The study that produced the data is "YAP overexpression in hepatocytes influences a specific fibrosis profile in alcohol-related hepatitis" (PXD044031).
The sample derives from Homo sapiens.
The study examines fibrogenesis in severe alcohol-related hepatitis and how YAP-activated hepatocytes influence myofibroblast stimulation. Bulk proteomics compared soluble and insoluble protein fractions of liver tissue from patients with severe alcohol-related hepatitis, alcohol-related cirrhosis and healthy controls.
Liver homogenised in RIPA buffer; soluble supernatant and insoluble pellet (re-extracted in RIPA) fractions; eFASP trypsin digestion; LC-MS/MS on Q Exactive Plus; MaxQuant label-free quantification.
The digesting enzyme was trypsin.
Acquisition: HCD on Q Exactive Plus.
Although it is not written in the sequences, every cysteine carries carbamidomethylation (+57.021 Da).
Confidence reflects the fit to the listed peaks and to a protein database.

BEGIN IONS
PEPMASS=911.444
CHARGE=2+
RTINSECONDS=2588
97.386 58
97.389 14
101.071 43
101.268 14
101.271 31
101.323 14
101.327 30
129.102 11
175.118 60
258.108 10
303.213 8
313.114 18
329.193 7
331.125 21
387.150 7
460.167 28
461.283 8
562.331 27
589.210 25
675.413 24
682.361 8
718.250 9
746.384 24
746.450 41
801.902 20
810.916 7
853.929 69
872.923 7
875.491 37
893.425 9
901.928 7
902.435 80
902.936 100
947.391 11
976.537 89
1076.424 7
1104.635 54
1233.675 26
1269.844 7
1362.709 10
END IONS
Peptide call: DSQEEEKTEALTSAKR [almost certain, 99%]
Chemical formula: C73H124N22O32; Intensity explained: 80%; Order not shown by the fragments: S2-Q3, S13-A14
Labelled peaks: 101.071 is imm. Q, 175.118 is y1+, 258.108 is internal-QE, 303.213 is y2+, 313.114 is b3-H2O+, 331.125 is b3+, 387.150 is internal-QEE, 460.167 is b4+, 461.283 is y4+, 562.331 is y5+, 589.210 is b5+, 675.413 is y6+, 718.250 is b6+, 746.384 is y13++, 746.450 is y7+, 801.902 is y14-NH3++, 853.929 is y15++, 875.491 is y8+, 902.435 is precursor-H2O++, 902.936 is precursor-NH3++, 947.391 is b8+, 976.537 is y9+, 1076.424 is b9+, 1104.635 is y10+, 1233.675 is y11+, 1362.709 is y12+